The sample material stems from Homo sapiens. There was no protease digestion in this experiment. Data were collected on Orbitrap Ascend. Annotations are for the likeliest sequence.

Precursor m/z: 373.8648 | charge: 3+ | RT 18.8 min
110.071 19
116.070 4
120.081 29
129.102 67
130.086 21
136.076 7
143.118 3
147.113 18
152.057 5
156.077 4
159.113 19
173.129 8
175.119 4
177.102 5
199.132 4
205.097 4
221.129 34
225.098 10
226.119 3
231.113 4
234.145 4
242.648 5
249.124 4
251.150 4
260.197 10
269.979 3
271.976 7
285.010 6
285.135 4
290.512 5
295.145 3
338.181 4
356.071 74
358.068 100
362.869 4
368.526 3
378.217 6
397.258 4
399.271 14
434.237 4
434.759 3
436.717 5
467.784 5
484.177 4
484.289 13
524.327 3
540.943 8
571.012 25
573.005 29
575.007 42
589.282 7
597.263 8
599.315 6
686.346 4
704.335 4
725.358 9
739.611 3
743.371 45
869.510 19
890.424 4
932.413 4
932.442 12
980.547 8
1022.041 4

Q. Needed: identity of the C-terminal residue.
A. The residue is lysine (K).

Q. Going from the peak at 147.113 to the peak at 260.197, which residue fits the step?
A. That is a gap of 113.084, so it matches leucine or isoleucine (L/I) (residue mass 113.084).

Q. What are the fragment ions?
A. y(1) +K at 147.113; y(2) +L at 260.197; y(3) +H at 397.258; y(3)²⁺ at 199.132; y(4) +S at 484.289; y(4)²⁺ at 242.648; y(5) +D at 599.315; y(6) +S at 686.346; y(7) +G at 743.371; b(4) at 434.237; y(1)-H2O at 129.102; y(1)-NH3 at 130.086; y(7)-H2O at 725.358; y(8)-H2O²⁺ at 436.717; internal SHL at 338.181; imm H at 110.071; imm F at 120.081

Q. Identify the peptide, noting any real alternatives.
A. KTFGSDSHLK (99%)

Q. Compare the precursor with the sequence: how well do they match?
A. The deviation from the calculated m/z of 373.8646 is +0.5 ppm.

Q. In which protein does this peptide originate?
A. Zinc finger protein 600 (ZNF600, Q6ZNG1), residues 673 to 682.

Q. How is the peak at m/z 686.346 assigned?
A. The ion y(6) gives the peak at m/z 686.346; it corresponds to the last 6 residues (SDSHLK), charge 1+.